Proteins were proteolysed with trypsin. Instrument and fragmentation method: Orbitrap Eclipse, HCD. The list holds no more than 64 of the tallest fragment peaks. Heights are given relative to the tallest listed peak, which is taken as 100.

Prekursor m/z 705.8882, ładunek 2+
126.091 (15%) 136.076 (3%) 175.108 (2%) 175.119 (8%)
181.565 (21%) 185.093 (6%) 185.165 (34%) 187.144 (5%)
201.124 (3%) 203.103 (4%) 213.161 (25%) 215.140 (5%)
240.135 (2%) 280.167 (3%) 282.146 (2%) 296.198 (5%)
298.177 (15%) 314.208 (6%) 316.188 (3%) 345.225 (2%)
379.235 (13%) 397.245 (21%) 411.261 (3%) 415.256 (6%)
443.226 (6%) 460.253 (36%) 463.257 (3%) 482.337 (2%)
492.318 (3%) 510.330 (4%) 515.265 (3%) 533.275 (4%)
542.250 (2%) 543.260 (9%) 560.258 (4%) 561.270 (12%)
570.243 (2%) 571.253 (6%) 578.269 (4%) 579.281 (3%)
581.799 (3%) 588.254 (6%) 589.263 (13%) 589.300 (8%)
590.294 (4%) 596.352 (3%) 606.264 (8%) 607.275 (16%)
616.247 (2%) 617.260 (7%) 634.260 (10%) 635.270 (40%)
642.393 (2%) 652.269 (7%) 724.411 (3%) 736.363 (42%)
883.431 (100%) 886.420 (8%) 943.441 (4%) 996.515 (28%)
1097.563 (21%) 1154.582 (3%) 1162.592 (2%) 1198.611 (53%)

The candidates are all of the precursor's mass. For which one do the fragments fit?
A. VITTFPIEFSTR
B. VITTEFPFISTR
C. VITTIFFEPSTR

Option C. Matched b and y ions by option: 7 for A, 7 for B and 11 for C.

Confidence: firm, 99%
Fragment matches:
y7	883.431
y10	1198.611
y6	736.363
y4	460.253
a2	185.165
y8	996.515
b2	213.161
y9	1097.563
b4-H2O	397.245
int ITT-H2O	298.177
y1	175.119
y5	589.300
b4	415.256
y4-NH3	443.226
b3	314.208
int PS	185.093
b3-H2O	296.198
int IT	215.140
int IT-CO	187.144
b5-H2O	510.330
int TT	203.103
int ITT	316.188
int TTIF	463.257
int TT-CO	175.108